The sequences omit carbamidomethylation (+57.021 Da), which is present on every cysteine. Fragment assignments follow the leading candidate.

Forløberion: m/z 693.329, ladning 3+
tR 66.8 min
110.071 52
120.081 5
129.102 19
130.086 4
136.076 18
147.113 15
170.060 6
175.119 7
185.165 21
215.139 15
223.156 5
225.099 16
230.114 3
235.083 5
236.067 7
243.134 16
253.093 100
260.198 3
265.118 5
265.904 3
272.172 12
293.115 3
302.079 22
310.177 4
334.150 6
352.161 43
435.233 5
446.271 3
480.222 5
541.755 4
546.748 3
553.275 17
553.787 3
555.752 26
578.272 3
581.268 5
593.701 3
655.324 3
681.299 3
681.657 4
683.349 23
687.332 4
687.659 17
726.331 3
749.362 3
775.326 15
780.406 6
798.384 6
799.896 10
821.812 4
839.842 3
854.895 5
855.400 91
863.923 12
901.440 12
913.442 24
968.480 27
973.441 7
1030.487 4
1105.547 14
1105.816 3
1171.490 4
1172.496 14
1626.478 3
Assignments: 110.071 imm(H); 120.081 imm(F); 136.076 imm(Y); 175.119 y1; 225.099 a2; 230.114 int. QT; 235.083 b2-18; 253.093 b2; 265.118 int. TY; 272.172 y2; 334.150 b3-18; 352.161 b3; 435.233 y3; 480.222 b4; 546.748 b9-18^2; 553.275 y9^2; 555.752 b9^2; 581.268 b5; 683.349 y5; 687.332 parent-18^3; 687.659 parent-17^3; 726.331 b6-18; 749.362 y12^2; 798.384 y6; 799.896 y13^2; 854.895 y14-18^2; 855.400 y7; 863.923 y14^2; 913.442 y15^2; 968.480 y8; 973.441 b8; 1105.547 y9
Proposed sequence: DHVQTYTQHIGDFTYPR (confidence 0.99)
Modifications: none | Chemical formula: C93H132N26O29 | Calculated mass: 2076.9654 Da | Measured neutral mass: 2076.965 Da | Order not fixed by the main ion series: D1-H2, Y6-Q8, F13-T14

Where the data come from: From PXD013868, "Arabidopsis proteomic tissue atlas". The sample is from Arabidopsis thaliana. Sample conditions: strain: Columbia-0; genotype: wild type. Enzyme used for proteolysis: trypsin. Fragmentation by HCD; spectra measured on Q Exactive HF.